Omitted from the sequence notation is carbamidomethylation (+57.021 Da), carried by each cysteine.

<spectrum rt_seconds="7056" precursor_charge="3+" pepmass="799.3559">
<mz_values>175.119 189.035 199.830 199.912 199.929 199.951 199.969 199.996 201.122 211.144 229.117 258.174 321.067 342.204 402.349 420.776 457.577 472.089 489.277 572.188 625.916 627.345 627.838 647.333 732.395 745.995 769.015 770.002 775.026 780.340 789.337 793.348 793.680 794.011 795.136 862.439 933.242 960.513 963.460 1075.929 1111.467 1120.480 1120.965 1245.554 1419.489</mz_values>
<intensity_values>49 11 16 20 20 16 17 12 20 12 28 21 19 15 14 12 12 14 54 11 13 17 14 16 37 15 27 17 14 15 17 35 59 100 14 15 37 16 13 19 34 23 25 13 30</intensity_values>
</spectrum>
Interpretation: CCESNMEPLFEGYIEALRR with a sodium ion in place of a proton (+21.982 Da) (unlocalised)
Match confidence: low, 40%
Measured neutral mass: 2395.046 Da
Ions assigned:
175.119	y1
258.174	y4 2+
489.277	y8 2+
732.395	y12 2+
862.439	y14 2+
321.067	b2
472.089	b3
933.242	b7
1419.489	b11
1111.467	b18 2+
627.345	y5-NH3
960.513	y8-NH3
793.348	parent-H2O 3+
793.680	parent-NH3 3+
211.144	int. PL
794.011	parent-NH3 3+ isotope

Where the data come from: Recorded for this sample: strain: C57BL/6J; material: feces; treatment: 20% casein protein diet. Digestion: trypsin. Instrument used: Q Exactive HF. Fragmentation used: HCD.